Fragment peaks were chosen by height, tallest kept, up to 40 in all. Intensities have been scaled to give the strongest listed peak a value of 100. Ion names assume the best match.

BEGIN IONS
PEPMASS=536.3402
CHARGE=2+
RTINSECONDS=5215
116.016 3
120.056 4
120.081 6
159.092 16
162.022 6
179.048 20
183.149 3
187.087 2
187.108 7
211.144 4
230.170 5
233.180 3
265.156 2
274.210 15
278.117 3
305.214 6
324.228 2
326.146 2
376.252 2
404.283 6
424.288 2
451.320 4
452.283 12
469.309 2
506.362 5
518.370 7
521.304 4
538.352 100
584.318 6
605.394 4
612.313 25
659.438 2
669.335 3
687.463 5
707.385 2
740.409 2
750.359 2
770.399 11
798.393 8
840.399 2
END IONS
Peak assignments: y2 +PA 187.108; b1 +(+304.21)-V 404.283; tag ion 305.214
Peptide matches:
* (+304.21)-VLPALSPA | probable
Mods: a TMTpro tag on the N-terminus | Molecular formula: C44[13C]7H87N9[15N]2O13 | Explained intensity: 6% | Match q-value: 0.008 | From protein: Fumarylacetoacetase (Fah, P25093) | Position in protein: 412-419 | Residues the ladder does not order: L2-S6, P7-A8

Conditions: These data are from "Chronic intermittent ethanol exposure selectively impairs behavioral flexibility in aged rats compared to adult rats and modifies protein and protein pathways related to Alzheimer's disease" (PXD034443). Sample origin: Rattus norvegicus. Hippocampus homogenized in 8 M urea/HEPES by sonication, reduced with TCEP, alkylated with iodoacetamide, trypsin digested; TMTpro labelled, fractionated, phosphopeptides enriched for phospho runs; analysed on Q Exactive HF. The sample: material: hippocampus; time: aged (70 weeks old at start); tmt mix: ethanol gavage and water gavage rats; fraction: 13. Digestion enzyme: trypsin. Instrument of acquisition: Q Exactive HF.